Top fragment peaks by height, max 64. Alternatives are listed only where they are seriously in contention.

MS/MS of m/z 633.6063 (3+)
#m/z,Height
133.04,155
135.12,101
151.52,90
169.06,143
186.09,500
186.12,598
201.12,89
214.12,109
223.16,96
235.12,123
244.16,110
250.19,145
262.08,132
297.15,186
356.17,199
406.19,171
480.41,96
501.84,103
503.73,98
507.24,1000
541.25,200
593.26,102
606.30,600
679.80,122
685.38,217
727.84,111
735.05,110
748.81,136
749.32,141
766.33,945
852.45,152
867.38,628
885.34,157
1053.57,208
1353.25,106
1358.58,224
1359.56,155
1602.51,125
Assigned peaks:
y(3) +C[Carbamidomethyl]AR	406.19
y(4) +T	507.24
y(5) +V	606.30
y(6) +C[Carbamidomethyl]	766.33
y(7) +T	867.38
y(11)	1358.58
y(11)^2+	679.80
b(2) +GQ	186.09
b(5) +AFH	541.25
y(6)-NH3	749.32
b(2)-NH3	169.06
int VT	201.12
int HP	235.12
int TC[Carbamidomethyl]	262.08
int AFH	356.17
immonium C(cam)	133.04
Candidate peptides:
- GQAFHPSC[Carbamidomethyl]FTC[Carbamidomethyl]VTC[Carbamidomethyl]AR (confidence 0.90)
PTMs: carbamidomethylation on C8, carbamidomethylation on C11 and carbamidomethylation on C14
Calculated mass: 1897.8022 Da
Mass error: -2.7 ppm
Species: Homo sapiens
Precursor neutral mass: 1897.797 Da
Order not shown by the fragments: G1-Q2, A3-H5, P6-F9, C14-R16

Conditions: The analysed material came from Homo sapiens. Experimental condition: run type: fraction series; material: primary fibroblasts, quiescent; genotype: mixed 1:1: Atg5 knockout and wild type with vector; method: SILAC 13C6 Arg/Lys heavy (wild type) vs light (Atg5-/-), high-pH fractionation, Q Exactive; silac mix: heavy wild type plus vector, light Atg5-/-; fraction: fraction 7. Ion dissociation was performed by HCD.